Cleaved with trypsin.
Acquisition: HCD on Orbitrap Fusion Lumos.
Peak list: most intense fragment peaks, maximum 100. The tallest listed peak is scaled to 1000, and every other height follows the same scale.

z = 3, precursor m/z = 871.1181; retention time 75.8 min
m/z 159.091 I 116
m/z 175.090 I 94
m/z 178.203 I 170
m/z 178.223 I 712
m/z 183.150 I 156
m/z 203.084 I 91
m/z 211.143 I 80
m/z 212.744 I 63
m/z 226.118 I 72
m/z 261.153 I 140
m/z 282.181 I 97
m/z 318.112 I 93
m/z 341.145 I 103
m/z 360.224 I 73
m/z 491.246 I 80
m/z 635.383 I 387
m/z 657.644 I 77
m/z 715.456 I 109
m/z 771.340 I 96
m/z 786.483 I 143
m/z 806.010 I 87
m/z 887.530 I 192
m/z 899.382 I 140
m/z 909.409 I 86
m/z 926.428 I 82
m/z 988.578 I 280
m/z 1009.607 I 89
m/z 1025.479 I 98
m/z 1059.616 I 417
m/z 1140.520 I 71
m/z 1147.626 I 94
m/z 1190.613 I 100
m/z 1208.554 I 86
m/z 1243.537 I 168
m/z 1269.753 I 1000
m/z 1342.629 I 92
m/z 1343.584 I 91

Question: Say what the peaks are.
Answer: 261.153 y(2) +NK, 360.224 y(3) +V, 715.456 y(5) +K[GG]L, 786.483 y(6) +A, 887.530 y(7) +T, 988.578 y(8) +T, 1059.616 y(9) +A, 1269.753 y(11) +PI, 635.383 y(11)++, 1147.626 y(20)++, 203.084 b(2) +AM, 318.112 b(3) +D, 771.340 b(7), 899.382 b(8) +Q, 1243.537 b(11) +NTE, 175.090 a(2), 183.150 int(PI-CO), 211.143 int(PI), 226.118 int(PQ), 282.181 int(PIA), 341.145 int(DPQ)

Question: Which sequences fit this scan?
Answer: AMDPQDLQNTEVPIATTAK[GG]LVNK, probability 99%

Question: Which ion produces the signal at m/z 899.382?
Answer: m/z 899.382 is labelled b(8), which refers to the first 8 residues (AMDPQDLQ), charge 1+.